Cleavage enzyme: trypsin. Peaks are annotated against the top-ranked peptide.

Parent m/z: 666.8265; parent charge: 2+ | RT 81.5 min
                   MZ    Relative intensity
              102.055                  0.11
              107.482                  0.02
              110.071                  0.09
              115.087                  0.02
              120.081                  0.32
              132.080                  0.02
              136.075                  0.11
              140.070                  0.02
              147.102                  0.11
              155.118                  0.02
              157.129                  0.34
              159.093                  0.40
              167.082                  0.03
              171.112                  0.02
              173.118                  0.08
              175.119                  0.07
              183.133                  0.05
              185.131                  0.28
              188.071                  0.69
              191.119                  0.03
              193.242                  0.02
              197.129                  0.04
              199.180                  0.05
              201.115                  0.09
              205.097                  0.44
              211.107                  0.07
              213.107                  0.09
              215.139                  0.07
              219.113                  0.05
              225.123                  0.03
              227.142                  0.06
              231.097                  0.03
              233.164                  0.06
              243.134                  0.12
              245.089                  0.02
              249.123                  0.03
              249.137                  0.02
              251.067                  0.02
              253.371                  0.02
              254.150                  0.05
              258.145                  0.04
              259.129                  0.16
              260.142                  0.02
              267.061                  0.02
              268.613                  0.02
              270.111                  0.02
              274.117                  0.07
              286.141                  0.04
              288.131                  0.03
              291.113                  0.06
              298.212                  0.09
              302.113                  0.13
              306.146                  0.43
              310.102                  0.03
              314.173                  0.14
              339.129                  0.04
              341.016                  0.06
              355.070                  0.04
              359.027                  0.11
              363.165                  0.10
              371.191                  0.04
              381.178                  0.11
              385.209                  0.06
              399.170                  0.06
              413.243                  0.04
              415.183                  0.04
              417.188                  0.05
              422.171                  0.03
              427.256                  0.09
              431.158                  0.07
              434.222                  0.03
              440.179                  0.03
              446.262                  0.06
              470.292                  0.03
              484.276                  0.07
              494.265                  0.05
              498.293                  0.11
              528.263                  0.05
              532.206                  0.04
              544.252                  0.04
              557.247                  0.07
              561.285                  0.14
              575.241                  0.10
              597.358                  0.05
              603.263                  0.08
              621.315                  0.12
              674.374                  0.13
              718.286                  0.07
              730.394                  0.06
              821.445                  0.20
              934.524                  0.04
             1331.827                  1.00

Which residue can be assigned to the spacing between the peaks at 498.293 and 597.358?
The gap is 99.065, which matches valine (V), residue mass 99.068.

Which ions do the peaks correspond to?
ion	m/z
y1 +W	205.097
y2 +T	306.146
b2 +AI	185.131
b3 +L	298.212
b4 +E	427.256
b5 +A	498.293
b6 +V	597.358
y5-H2O	718.286
internal AVD	286.141
internal LEA	314.173
internal LEAV	413.243
internal EAVD	415.183
internal DWE	431.158
internal DWET	532.206
imm E	102.055
imm W	159.093

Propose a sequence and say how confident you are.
{"AILEAVDWETW": "99%"}

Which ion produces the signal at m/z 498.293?
Assignment for m/z 498.293: b5, i.e. the first 5 residues (AILEA), charge 1+.

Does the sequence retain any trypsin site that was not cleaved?
None were missed.

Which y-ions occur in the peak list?
y1 and y2.